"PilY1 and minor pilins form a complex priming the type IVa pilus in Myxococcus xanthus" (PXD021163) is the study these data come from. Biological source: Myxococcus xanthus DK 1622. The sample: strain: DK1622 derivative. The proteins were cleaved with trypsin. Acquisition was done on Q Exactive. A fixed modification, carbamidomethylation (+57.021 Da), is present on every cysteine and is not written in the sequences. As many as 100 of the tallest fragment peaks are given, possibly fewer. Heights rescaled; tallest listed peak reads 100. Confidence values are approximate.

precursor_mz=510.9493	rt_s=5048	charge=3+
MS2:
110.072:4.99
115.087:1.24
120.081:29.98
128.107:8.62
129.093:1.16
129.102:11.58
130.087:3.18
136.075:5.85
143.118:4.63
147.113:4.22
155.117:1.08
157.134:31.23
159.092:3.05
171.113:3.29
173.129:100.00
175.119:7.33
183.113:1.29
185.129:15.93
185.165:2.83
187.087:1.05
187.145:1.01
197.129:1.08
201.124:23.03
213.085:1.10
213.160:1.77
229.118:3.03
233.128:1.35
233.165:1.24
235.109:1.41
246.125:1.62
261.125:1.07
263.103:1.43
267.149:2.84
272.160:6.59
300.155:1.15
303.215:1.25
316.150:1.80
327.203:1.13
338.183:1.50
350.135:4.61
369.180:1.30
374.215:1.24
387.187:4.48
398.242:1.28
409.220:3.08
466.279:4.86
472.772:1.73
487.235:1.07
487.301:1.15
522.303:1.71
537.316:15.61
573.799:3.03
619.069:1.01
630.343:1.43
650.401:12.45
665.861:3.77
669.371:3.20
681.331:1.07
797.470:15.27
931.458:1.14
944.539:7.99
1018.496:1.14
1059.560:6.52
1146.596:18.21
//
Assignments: [(147.11, "y1 +K"), (303.22, "y2 +R"), (466.28, "y3 +Y"), (537.32, "y4 +A"), (650.40, "y5 +L"), (797.47, "y6 +F"), (944.54, "y7 +F"), (472.77, "y7 2+"), (1059.56, "y8 +D"), (1146.60, "y9 +S"), (573.80, "y9 2+"), (630.34, "y10 2+ +L"), (665.86, "y11 2+ +A"), (201.12, "b2 +TV"), (272.16, "b3 +A"), (129.10, "y1-H2O"), (130.09, "y1-NH3"), (183.11, "b2-H2O"), (173.13, "a2"), (143.12, "internal VA-CO"), (157.13, "internal AL-CO"), (171.11, "internal VA"), (185.13, "internal AL"), (235.11, "internal AY"), (263.10, "internal DF"), (316.15, "internal LSD"), (350.14, "internal SDF"), (387.19, "internal ALSD"), (120.08, "Imm-F"), (136.08, "Imm-Y")]
Leading candidate: TVALSDFFLAYRK
Estimated confidence: possible, 50%
Competing matches: TVALSDFFIAYRK, possible, 50%
I/L variants: identical fragment masses.
Neutral mass: 1529.826 Da